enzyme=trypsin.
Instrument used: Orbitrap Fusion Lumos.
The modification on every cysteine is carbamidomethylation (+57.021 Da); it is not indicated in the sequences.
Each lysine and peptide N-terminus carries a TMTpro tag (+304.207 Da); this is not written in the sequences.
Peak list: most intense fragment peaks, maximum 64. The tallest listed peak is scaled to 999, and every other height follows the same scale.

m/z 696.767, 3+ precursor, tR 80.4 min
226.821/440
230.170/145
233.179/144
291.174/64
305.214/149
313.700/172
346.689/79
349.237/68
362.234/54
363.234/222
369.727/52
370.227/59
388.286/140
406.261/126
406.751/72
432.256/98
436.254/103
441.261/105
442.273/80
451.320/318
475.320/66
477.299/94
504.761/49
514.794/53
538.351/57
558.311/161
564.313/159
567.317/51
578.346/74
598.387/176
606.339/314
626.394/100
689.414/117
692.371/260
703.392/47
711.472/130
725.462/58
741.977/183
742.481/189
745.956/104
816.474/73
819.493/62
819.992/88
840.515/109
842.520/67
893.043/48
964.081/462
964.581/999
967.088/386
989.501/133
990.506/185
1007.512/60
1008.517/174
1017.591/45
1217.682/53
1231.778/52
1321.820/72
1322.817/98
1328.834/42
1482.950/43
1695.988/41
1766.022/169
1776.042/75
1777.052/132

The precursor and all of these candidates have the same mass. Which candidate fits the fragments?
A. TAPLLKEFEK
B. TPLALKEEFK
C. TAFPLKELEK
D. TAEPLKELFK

D: TAEPLKELFK. The b and y ions that match come to 4 for A, 5 for B, 4 for C and 14 for D.

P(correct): 99%
Fragment matches: 451.320 [y1], 598.387 [y2], 711.472 [y3], 840.515 [y4], 1482.950 [y7], 741.977 [y7++], 406.261 [b1], 477.299 [b2], 606.339 [b3], 703.392 [b4], 816.474 [b5], 689.414 [b7++], 745.956 [b8++], 819.493 [b9++], 578.346 [a3], 305.214 [whole tag], 742.481 [y7++ isotope], 819.992 [b9++ isotope]